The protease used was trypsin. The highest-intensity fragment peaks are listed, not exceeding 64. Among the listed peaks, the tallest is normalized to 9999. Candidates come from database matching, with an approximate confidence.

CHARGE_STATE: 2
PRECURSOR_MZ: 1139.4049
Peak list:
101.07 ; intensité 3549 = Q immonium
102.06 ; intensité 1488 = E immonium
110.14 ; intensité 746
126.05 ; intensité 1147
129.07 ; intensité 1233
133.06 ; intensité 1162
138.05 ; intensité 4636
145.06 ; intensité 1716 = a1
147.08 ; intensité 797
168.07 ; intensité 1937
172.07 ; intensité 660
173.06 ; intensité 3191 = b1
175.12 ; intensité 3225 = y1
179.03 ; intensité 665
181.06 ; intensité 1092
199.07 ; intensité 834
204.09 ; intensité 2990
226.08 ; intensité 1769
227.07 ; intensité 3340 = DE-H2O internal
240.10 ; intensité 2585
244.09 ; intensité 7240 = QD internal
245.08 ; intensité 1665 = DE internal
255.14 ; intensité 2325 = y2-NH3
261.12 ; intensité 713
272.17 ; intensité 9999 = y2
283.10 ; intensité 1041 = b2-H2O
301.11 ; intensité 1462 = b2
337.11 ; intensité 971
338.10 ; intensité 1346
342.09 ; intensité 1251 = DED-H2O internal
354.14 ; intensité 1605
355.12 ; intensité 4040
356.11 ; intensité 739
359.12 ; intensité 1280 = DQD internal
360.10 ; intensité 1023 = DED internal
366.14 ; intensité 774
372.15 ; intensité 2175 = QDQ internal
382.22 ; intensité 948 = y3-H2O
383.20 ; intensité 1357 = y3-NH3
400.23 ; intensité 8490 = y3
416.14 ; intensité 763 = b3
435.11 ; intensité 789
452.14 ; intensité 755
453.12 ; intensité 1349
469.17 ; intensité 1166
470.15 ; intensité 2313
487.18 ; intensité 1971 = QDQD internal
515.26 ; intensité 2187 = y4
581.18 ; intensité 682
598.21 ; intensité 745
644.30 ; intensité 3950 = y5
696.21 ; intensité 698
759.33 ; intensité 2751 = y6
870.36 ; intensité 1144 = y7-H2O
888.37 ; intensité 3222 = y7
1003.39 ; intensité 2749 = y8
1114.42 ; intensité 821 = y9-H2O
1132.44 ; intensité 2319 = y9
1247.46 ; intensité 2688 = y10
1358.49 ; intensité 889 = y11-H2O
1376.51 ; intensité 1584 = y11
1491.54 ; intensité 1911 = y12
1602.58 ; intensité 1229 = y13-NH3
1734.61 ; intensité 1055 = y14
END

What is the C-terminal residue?
Arginine [R].

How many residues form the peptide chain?
Residues: 18.

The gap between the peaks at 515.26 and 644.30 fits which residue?
The match is glutamate (E): gap 129.04, residue mass 129.04.

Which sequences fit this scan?
* [Carbamyl]-EQDQDQDEDEDEDEDQPR (prob. 90%)

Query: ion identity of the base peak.
m/z 272.17 represents y2, namely the last 2 residues (PR), charge 1+.

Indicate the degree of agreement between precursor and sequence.
The m/z calculates to 1139.4103, so the error is -4.8 ppm.